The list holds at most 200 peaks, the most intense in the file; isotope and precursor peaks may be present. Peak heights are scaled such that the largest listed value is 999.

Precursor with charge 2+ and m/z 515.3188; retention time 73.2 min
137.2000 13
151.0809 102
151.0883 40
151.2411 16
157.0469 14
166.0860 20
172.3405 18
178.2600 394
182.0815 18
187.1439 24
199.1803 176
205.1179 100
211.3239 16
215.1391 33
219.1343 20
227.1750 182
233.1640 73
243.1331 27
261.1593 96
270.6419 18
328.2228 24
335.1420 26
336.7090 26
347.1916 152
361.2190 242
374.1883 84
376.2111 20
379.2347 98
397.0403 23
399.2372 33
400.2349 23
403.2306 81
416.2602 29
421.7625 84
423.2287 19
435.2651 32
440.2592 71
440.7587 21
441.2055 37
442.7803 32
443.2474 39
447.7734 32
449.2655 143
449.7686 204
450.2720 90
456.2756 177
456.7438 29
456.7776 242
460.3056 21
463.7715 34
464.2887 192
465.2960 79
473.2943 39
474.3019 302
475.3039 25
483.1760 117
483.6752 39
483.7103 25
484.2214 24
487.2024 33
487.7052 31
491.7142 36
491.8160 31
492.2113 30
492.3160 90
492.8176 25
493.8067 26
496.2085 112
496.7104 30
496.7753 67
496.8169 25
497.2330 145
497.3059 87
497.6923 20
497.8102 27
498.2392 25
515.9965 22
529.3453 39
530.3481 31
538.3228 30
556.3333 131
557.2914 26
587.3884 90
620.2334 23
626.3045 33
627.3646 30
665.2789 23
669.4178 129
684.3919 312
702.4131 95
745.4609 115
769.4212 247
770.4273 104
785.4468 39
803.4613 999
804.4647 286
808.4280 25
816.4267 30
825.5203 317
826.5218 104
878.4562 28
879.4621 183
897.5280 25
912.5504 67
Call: IITDLLRSV, probability 0.99
Mods: none
Elemental formula: C46H84N12O14
Calculated mass: 1028.6230 Da
Mass error: +0.1 ppm
Matched intensity: 45%
Bonds covered: 7 of 8
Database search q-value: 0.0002
Protein's organism: Homo sapiens
Observed mass: 1028.623 Da
Residues the ladder does not order: none
Fragment ions: 187.1439 int. IT-CO, 199.1803 a2+, 205.1179 y2+, 215.1391 int. IT, 227.1750 b2+, 328.2228 b3+, 361.2190 y3+, 443.2474 b4+, 447.7734 b8-H2O++, 449.7686 y8-H2O++, 450.2720 y8-H2O++ isotope, 456.7776 b8++, 474.3019 y4+, 475.3039 y4+ isotope, 538.3228 b5-H2O+, 556.3333 b5+, 587.3884 y5+, 669.4178 b6+, 702.4131 y6+, 785.4468 y7-H2O+, 803.4613 y7+, 804.4647 y7+ isotope, 825.5203 b7+, 826.5218 b7+ isotope, 912.5504 b8+

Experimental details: The sample derives from Homo sapiens. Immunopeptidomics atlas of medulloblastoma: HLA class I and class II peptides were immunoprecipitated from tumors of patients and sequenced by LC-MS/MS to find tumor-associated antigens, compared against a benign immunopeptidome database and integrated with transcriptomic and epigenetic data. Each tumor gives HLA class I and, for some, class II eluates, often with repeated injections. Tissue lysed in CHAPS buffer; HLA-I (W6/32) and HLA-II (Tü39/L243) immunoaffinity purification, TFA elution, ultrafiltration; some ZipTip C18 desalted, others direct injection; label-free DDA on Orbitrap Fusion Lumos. Experimental condition: material: brain tumor tissue; clinical group: medulloblastoma; extract: HLA class I immunoprecipitation (W6/32). Take into account that no protease digestion was applied to these peptides. Recorded with CID fragmentation (instrument: Orbitrap Fusion Lumos).